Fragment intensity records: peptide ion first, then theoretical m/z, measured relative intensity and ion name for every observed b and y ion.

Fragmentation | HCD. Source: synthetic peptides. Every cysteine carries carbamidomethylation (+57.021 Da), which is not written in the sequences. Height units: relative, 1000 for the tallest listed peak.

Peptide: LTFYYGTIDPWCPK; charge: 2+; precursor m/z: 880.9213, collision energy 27
[147.113, 20] = y1+; [215.139, 110] = b2+; [244.166, 240] = y2+; [362.207, 170] = b3+
[404.196, 150] = y3+; [525.271, 140] = b4+; [590.276, 20] = y4+; [618.790, 30] = y10++
[687.328, 890] = y5+; [688.334, 250] = b5+; [700.321, 50] = y11++; [745.356, 30] = b6+
[773.855, 30] = y12++; [802.355, 400] = y6+; [846.403, 20] = b7+; [915.439, 210] = y7+
[959.487, 20] = b8+; [1016.487, 200] = y8+; [1073.508, 1000] = y9+; [1074.514, 360] = b9+
[1236.572, 760] = y10+; [1399.635, 250] = y11+; [1517.677, 20] = b12+; [1546.703, 80] = y12+

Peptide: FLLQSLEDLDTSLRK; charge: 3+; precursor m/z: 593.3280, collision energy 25
[261.160, 240] = b2+; [374.244, 40] = b3+; [502.302, 10] = b4+; [538.783, 20] = y9++
[595.325, 30] = y10++; [604.378, 20] = y5+; [638.841, 240] = y11++; [702.870, 290] = y12++
[719.405, 20] = y6+; [759.412, 1000] = y13++; [815.954, 90] = y14++; [832.489, 20] = y7+
[947.516, 10] = y8+; [1076.558, 10] = y9+; [1276.674, 10] = y11+

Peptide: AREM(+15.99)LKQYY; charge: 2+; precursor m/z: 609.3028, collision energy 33
[182.081, 454] = y1+; [228.146, 52] = b2+; [345.145, 711] = y2+; [357.188, 82] = b3+
[373.205, 31] = b6++; [437.234, 670] = b7++; [473.203, 72] = y3+; [504.223, 175] = b4+
[518.766, 608] = b8++; [601.298, 196] = y4+; [617.308, 608] = b5+; [745.403, 1000] = b6+
[873.461, 577] = b7+

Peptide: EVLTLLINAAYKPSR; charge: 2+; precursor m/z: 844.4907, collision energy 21
[175.119, 101] = y1+; [229.118, 290] = b2+; [342.202, 101] = b3+; [359.204, 971] = y3+
[443.250, 217] = b4+; [487.299, 464] = y4+; [556.334, 362] = b5+; [566.827, 87] = y10++
[623.369, 145] = y11++; [650.362, 290] = y5+; [669.418, 638] = b6+; [673.893, 420] = y12++
[721.399, 362] = y6+; [730.435, 623] = y13++; [779.969, 58] = y14++; [782.502, 246] = b7+
[792.436, 304] = y7+; [896.545, 101] = b8+; [906.479, 1000] = y8+; [967.582, 217] = b9+
[1019.563, 870] = y9+; [1038.619, 217] = b10+; [1132.647, 797] = y10+; [1201.683, 145] = b11+
[1245.731, 246] = y11+; [1329.778, 101] = b12+; [1459.863, 58] = y13+

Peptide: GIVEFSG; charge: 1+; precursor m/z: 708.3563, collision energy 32
[163.071, 360] = y2+; [171.113, 620] = b2+; [270.181, 1000] = b3+; [310.140, 380] = y3+
[399.224, 480] = b4+; [439.182, 70] = y4+; [538.251, 40] = y5+; [546.292, 100] = b5+

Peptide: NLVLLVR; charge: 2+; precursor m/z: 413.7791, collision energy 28
[175.119, 60] = y1+; [228.134, 260] = b2+; [274.187, 50] = y2+; [327.203, 150] = b3+
[387.271, 150] = y3+; [500.355, 670] = y4+; [599.424, 1000] = y5+; [712.508, 30] = y6+

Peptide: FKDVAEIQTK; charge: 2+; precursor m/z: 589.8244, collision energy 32
[147.113, 80] = y1+; [248.160, 150] = y2+; [276.171, 310] = b2+; [376.219, 150] = y3+
[391.198, 220] = b3+; [489.303, 180] = y4+; [490.266, 50] = b4+; [516.290, 340] = y9++
[561.303, 20] = b5+; [618.346, 130] = y5+; [689.383, 440] = y6+; [788.451, 260] = y7+
[903.478, 1000] = y8+; [931.488, 20] = b8+; [1031.573, 40] = y9+; [1032.536, 20] = b9+

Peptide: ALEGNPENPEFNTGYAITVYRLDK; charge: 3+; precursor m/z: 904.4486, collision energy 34
[147.113, 310] = y1+; [185.128, 644] = b2+; [314.171, 138] = b3+; [485.235, 126] = b5+
[531.325, 184] = y4+; [694.388, 345] = y5+; [793.457, 253] = y6+; [825.374, 126] = b8+
[830.938, 161] = y14++; [894.504, 1000] = y7+; [943.986, 529] = y16++; [1001.007, 184] = y17++
[1007.588, 402] = y8+; [1078.625, 552] = y9+; [1114.055, 218] = y19++; [1241.689, 230] = y10+
[1298.710, 471] = y11+; [1320.651, 149] = y23++; [1399.758, 299] = y12+; [1513.801, 310] = y13+
[1660.869, 161] = y14+; [1886.965, 207] = y16+

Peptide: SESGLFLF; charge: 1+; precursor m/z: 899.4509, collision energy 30
[166.086, 146] = y1+; [217.082, 625] = b2+; [279.170, 438] = y2+; [304.114, 167] = b3+
[361.135, 604] = b4+; [426.239, 125] = y3+; [474.219, 1000] = b5+; [621.288, 688] = b6+
[734.372, 208] = b7+

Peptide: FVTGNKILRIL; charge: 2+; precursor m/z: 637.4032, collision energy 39
[132.102, 20] = y1+; [245.186, 30] = y2+; [247.144, 340] = b2+; [348.192, 40] = b3+
[378.279, 50] = y6++; [401.287, 180] = y3+; [435.300, 30] = y7++; [463.811, 70] = y8++
[514.371, 420] = y4+; [515.314, 40] = b9++; [563.869, 50] = y10++; [627.455, 530] = y5+
[755.550, 220] = y6+; [760.435, 10] = b7+; [869.593, 170] = y7+; [926.615, 430] = y8+
[1027.662, 1000] = y9+; [1126.731, 60] = y10+